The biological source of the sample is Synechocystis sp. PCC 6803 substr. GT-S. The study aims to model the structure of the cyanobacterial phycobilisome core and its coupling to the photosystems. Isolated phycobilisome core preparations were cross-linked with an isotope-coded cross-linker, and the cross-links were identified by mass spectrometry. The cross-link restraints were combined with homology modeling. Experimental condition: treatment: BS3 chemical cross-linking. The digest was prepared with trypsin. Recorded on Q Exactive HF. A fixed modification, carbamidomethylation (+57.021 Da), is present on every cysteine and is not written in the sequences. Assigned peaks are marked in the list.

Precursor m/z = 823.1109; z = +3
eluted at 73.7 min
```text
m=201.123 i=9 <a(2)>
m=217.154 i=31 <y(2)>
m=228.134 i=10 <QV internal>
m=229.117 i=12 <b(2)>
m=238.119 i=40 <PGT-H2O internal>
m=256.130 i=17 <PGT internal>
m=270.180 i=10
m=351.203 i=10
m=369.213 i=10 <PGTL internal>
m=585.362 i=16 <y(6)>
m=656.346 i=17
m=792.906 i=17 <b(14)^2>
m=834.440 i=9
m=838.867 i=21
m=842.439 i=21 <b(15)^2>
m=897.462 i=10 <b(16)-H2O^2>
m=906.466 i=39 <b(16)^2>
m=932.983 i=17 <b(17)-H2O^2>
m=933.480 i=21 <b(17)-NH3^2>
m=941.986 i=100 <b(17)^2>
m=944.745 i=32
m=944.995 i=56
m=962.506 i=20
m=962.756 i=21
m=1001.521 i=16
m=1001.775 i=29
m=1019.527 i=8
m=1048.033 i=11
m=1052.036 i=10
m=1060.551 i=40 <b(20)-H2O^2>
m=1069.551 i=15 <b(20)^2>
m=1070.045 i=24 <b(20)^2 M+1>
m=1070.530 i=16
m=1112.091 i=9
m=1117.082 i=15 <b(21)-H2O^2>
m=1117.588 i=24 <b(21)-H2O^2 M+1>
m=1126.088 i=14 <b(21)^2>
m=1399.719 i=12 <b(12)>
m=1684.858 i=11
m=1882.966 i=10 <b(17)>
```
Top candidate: EVIEGEELHHLLGQVQAPGTLVV (90%)
Formula: C110H179N29O35
Calculated mass: 2466.3118 Da
Matched intensity: 63%
Bond coverage: 8 of 22
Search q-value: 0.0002
From protein: ATP-dependent zinc metalloprotease FtsH 4 (ftsH4, P73437)
Species: Synechocystis sp.
Residues whose order the peaks leave open: E1-V2, I3-L12, G13-Q14, P18-T20